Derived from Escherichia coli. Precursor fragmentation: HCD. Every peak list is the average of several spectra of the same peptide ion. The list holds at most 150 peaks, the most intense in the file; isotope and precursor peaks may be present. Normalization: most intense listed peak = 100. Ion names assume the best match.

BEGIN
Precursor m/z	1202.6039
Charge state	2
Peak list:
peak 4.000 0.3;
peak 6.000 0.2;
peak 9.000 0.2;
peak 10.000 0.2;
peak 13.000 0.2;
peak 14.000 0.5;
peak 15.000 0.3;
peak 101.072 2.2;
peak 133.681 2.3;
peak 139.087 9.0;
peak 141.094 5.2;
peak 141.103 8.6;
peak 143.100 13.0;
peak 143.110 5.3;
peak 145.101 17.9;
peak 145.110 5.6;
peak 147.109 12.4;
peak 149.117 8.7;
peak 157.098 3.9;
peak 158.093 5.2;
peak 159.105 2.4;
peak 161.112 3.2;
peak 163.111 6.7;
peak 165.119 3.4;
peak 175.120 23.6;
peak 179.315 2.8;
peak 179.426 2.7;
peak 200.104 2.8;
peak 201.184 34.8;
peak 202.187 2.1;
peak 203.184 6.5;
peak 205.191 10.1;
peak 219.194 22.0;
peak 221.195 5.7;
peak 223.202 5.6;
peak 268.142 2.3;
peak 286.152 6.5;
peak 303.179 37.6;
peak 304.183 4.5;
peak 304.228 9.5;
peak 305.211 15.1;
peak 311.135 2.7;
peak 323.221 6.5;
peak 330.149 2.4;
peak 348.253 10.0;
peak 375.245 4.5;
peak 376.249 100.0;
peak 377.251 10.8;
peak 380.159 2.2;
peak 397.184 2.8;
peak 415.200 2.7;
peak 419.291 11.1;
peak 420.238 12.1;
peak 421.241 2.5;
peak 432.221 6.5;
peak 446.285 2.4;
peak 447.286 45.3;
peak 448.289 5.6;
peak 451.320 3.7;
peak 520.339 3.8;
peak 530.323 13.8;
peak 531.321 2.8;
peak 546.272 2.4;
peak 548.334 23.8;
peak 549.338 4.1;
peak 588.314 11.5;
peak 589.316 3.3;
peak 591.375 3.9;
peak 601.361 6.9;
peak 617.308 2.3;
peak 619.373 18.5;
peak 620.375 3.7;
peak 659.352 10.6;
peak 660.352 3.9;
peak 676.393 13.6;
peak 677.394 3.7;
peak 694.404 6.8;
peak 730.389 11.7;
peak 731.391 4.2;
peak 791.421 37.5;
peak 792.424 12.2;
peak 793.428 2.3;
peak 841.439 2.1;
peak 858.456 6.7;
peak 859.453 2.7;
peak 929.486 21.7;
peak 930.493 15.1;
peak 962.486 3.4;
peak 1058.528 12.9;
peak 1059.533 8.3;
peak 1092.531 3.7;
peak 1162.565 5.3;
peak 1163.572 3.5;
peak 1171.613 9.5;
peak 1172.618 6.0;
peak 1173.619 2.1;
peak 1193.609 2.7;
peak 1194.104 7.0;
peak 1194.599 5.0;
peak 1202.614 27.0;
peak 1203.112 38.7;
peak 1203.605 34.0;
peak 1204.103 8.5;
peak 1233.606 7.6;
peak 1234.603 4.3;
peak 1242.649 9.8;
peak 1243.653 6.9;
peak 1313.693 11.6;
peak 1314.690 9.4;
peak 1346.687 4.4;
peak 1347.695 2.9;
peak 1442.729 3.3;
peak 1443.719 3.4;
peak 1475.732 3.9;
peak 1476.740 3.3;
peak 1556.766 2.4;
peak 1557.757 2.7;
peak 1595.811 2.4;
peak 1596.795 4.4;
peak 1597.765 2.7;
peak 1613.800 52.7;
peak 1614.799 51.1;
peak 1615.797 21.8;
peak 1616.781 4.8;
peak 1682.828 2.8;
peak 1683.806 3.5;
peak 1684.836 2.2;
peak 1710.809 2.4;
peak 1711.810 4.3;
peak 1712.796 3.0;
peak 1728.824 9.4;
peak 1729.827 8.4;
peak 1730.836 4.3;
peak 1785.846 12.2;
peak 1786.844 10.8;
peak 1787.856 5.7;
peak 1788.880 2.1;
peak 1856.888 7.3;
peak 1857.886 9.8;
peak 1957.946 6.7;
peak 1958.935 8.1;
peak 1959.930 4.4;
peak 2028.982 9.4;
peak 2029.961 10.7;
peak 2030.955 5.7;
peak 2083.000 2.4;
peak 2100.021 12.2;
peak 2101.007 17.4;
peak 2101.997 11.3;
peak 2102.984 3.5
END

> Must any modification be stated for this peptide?
Yes, it bears an iTRAQ 8-plex tag on the N-terminus and deamidation on N6.

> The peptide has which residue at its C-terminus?
R = arginine.

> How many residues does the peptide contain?
Length: 22 residues.

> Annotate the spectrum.
y1+ = 175.120 | y2+ = 303.179 | y3+ = 432.221 | y5+ = 588.314 | y6+ = 659.352 | y7+ = 730.389 | y8+ = 858.456 | y9+ = 929.486 | y10+ = 1058.528 | y11+ = 1171.613 | y12+ = 1242.649 | y13+ = 1313.693 | y14+ = 1442.729 | y15+ = 1556.766 | y16+ = 1613.800 | y17+ = 1728.824 | y18+ = 1785.846 | y19+ = 1856.888 | y20+ = 1957.946 | y21+ = 2028.982 | b1+ = 376.249 | b2+ = 447.286 | b3+ = 548.334 | b4+ = 619.373 | b5+ = 676.393 | b6+ = 791.421 | b8+ = 962.486 | b10+ = 1162.565 | b11+ = 1233.606 | b12+ = 1346.687 | b13+ = 1475.732 | y1-NH3+ = 158.093 | y2-NH3+ = 286.152 | y3-NH3+ = 415.200 | y17-H2O+ = 1710.809 | y17-NH3+ = 1711.810 | b3-H2O+ = 530.323 | b4-H2O+ = 601.361 | a1+ = 348.253 | a2+ = 419.291 | a3+ = 520.339 | a4+ = 591.375 | prec-H2O++ = 1193.609 | prec-NH3++ = 1194.104 | prec++ = 1202.614 | int(GV) = 157.098 | int(AQ) = 200.104 | imm Q = 101.072 | tag ion = 305.211 | y2+ iso1 = 304.183 | b1+ iso1 = 377.251 | b2+ iso1 = 448.289 | b3-H2O+ iso1 = 531.321 | b3+ iso1 = 549.338 | y5+ iso1 = 589.316 | b4+ iso1 = 620.375 | y6+ iso1 = 660.352 | b5+ iso1 = 677.394 | y7+ iso1 = 731.391 | b6+ iso1 = 792.424 | b6+ iso2 = 793.428 | y8+ iso1 = 859.453 | y9+ iso1 = 930.493 | y10+ iso1 = 1059.533 | b10+ iso1 = 1163.572 | y11+ iso1 = 1172.618 | y11+ iso2 = 1173.619 | prec-NH3++ iso1 = 1194.599 | prec++ iso1 = 1203.112 | prec++ iso2 = 1203.605 | prec++ iso3 = 1204.103 | b11+ iso1 = 1234.603 | y12+ iso1 = 1243.653 | y13+ iso1 = 1314.690 | b12+ iso1 = 1347.695 | y14+ iso1 = 1443.719 | b13+ iso1 = 1476.740 | y15+ iso1 = 1557.757 | y16+ iso1 = 1614.799 | y16+ iso2 = 1615.797 | y16+ iso3 = 1616.781 | y17-NH3+ iso1 = 1712.796 | y17+ iso1 = 1729.827 | y17+ iso2 = 1730.836 | y18+ iso1 = 1786.844 | y18+ iso2 = 1787.856 | y18+ iso3 = 1788.880 | y19+ iso1 = 1857.886 | y20+ iso1 = 1958.935 | y20+ iso2 = 1959.930 | y21+ iso1 = 2029.961 | y21+ iso2 = 2030.955

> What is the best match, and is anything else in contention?
[iTRAQ8plex]-AATAGN[Deamidated]GNEAAIEAQAAGVEQR (very strong, 99%)

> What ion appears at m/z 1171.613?
Ion: y11+. m/z: 1171.613. Corresponds to the last 11 residues (IEAQAAGVEQR), charge 1+.

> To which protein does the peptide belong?
Fumarate reductase flavoprotein subunit (frdA, P00363), residues 415 to 436.